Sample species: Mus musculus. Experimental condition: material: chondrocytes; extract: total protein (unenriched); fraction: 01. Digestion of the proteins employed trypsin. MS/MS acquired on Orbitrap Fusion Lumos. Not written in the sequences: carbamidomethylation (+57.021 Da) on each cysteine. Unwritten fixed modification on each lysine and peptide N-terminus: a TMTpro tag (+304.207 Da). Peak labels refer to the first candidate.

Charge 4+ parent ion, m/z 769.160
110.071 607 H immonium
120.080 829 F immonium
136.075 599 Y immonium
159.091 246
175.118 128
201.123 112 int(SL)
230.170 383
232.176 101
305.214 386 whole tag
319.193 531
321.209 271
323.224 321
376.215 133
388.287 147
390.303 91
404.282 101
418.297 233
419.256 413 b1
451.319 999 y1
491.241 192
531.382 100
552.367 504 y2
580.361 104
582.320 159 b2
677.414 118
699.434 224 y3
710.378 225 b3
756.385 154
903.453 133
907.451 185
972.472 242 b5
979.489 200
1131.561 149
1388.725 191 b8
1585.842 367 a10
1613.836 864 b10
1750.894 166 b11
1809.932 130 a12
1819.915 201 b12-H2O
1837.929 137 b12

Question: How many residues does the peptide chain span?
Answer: 19 residues.

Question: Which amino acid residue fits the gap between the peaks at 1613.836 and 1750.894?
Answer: gap=137.058; residue=histidine (H); residue mass=137.059

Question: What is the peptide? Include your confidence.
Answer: NYQFDFLRPQHSLFNYFTK (0.99)